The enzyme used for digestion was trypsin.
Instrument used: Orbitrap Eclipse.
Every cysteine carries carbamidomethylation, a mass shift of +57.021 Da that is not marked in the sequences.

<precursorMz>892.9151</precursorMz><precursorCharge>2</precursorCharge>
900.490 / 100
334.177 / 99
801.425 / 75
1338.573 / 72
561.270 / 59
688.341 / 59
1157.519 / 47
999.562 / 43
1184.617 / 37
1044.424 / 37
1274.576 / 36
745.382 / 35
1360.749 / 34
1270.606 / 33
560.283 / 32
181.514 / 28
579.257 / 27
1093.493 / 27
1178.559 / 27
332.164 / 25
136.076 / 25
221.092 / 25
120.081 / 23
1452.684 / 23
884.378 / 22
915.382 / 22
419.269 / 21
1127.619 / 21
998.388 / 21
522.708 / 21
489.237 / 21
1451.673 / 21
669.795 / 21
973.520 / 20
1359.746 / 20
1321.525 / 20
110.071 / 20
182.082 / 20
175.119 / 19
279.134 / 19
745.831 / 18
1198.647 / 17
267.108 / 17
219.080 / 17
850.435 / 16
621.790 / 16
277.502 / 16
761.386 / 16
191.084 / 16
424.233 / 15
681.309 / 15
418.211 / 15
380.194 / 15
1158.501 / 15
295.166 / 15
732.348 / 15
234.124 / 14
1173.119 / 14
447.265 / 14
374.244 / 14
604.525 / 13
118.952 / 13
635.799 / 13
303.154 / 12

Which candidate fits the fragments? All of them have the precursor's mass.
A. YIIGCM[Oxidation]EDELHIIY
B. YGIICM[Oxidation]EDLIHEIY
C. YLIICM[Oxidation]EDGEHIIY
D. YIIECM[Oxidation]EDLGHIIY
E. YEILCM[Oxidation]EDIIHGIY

B (YGIICM[Oxidation]EDLIHEIY). Matched b and y ion counts: 8 for A, 13 for B, 3 for C, 3 for D and 4 for E.

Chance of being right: 0.99
Matched peaks: 110.071 -> Imm-H; 136.076 -> Imm-Y; 182.082 -> y1; 221.092 -> b2; 295.166 -> y2; 334.177 -> b3; 380.194 -> internal-IHE; 419.269 -> a4; 447.265 -> b4; 561.270 -> y4; 669.795 -> y10++; 681.309 -> b11++; 745.831 -> b12++; 998.388 -> b8; 1178.559 -> y9; 1274.576 -> y10-CH4SO; 1338.573 -> y10; 1451.673 -> y11; 1452.684 -> y11 isotope